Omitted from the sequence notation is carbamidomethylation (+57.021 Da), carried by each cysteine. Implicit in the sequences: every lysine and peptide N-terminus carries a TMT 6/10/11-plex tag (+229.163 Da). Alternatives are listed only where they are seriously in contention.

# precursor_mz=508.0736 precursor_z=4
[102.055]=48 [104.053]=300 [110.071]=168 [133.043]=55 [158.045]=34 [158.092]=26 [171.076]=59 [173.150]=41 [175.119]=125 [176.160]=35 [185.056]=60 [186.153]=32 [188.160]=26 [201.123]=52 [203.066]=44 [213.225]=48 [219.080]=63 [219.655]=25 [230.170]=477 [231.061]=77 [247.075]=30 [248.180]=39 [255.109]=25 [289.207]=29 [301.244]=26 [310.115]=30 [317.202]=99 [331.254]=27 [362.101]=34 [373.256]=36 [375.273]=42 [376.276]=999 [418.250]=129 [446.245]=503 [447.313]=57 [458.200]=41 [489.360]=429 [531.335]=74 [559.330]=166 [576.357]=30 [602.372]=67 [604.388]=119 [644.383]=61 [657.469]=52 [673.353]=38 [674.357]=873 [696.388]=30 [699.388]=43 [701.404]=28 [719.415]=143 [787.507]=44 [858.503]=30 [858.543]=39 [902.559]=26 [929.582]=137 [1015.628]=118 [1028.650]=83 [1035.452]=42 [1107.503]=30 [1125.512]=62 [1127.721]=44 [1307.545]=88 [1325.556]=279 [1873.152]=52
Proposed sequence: KAEAAVVAVAEKR, high
Modified residues: only the fixed ones; Elemental formula: C82[13C]12H164N21[15N]3O24; Monoisotopic mass: 2028.2664 Da; Intensity explained: 15%; Backbone bonds with an ion: 6 of 12; From protein: Selenoprotein H (SELENOH, Q8IZQ5); Location: 9-21; Organism: Homo sapiens; Order not fixed by the main ion series: K1-E3, A8-K12
Explained peaks: 175.12: y1 | 902.56: y6 | 787.51: b3 | 858.54: b4 | 929.58: b5 | 1028.65: b6 | 1127.72: b7 | 158.09: y1-NH3 | 102.06: imm. E | 230.17: whole tag

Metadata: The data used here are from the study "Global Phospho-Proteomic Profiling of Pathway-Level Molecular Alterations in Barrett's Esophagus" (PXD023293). Species of origin: Homo sapiens. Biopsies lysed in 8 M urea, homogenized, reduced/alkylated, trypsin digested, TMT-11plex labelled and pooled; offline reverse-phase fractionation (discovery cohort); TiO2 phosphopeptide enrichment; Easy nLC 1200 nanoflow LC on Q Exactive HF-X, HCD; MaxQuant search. Sample conditions: material: esophageal biopsy; multiplexed: Barrett's esophagus, paired adjacent normal and non-Barrett's control biopsies. Enzyme used for proteolysis: trypsin. The experiment used Q Exactive HF-X as its mass spectrometer. Fragment peaks have been charge-reduced to 1+ wherever their charge could be determined.